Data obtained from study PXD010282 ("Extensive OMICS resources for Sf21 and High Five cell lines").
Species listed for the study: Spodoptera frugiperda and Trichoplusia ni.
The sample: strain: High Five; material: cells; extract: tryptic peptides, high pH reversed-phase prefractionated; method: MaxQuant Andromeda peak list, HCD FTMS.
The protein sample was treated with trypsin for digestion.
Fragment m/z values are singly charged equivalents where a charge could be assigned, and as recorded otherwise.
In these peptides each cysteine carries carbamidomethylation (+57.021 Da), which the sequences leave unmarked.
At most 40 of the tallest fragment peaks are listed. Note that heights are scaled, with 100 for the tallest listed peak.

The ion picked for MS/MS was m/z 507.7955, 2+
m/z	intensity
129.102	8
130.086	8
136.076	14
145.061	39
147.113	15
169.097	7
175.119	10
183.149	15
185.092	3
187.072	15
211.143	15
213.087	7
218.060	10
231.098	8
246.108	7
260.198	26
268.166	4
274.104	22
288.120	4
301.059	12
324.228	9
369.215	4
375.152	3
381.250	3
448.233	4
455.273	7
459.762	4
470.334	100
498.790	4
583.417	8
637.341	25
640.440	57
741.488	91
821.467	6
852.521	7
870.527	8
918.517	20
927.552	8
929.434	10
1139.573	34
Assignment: SGETGLPILK
ID confidence: secure
Also possible: nothing close
Formula: C45H79N11O15
Mass error: +0.7 ppm
Bond coverage: 8 of 9
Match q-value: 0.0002
Protein: Biogenesis of lysosome-related organelles complex 1 subunit 5 (LOC113496788, A0A7E5VUI1)
Species: Trichoplusia ni
Explained peaks:
ion	m/z
y4	470.334
y7	741.488
y6	640.440
b2	145.061
y2	260.198
b3	274.104
int LP-CO	183.149
y1	147.113
int LP	211.143
int GE	187.072
int LPI	324.228
y8	870.527
y5	583.417
y9	927.552
int ET	231.098
y1-H2O	129.102
y1-NH3	130.086
y9-H2O^2+	455.273
a3	246.108
int ET-H2O	213.087
y8-H2O	852.521
int GLP	268.166
precursor-H2O^2+	498.790
int TGLP	369.215
int GET	288.120
b4	375.152
int GLPI	381.250